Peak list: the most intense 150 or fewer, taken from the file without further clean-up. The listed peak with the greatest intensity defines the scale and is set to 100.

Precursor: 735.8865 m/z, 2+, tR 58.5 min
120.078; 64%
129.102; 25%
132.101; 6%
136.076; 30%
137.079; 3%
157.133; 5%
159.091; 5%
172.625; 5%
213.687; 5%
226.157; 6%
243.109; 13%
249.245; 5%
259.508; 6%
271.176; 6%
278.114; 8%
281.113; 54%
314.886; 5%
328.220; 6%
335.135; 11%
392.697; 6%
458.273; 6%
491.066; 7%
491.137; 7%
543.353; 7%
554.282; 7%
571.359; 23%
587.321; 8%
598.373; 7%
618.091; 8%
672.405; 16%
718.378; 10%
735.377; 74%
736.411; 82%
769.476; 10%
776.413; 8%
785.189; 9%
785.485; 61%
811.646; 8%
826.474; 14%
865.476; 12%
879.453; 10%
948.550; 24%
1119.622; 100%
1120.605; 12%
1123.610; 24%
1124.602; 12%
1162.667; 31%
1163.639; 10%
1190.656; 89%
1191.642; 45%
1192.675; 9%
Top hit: RSTIITLYNGAFD (confidence 0.99)
Elemental formula: C66H103N17O21
Theoretical neutral mass: 1469.7514 Da
Error: +4.8 ppm
Share of listed intensity explained: 53%
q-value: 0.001
Protein's organism: Homo sapiens
Residues the ladder does not order: R1-I4, N9-G10, F12-D13
Fragment assignments: 281.113 y2, 458.273 b4, 571.359 b5, 672.405 b6, 785.485 b7, 948.550 b8, 1119.622 b10, 1190.656 b11, 587.321 b11-NH3++, 1162.667 a11, 243.109 internal NGA, 278.114 internal YN, 335.135 internal YNG, 120.078 immonium F, 136.076 immonium Y, 137.079 immonium Y M+1

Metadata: The origin of the sample is Homo sapiens. Experimental condition: strain: C1R.B*07:02; material: B-lymphoblastoid cells; genotype: transfected with HLA-B*07:02; treatment: uninfected; extract: HLA class I peptides immunopurified with W6/32 antibody; fraction: pool 6. Data were acquired on peptides that had not been treated with a protease. The experiment used Q Exactive as its mass spectrometer.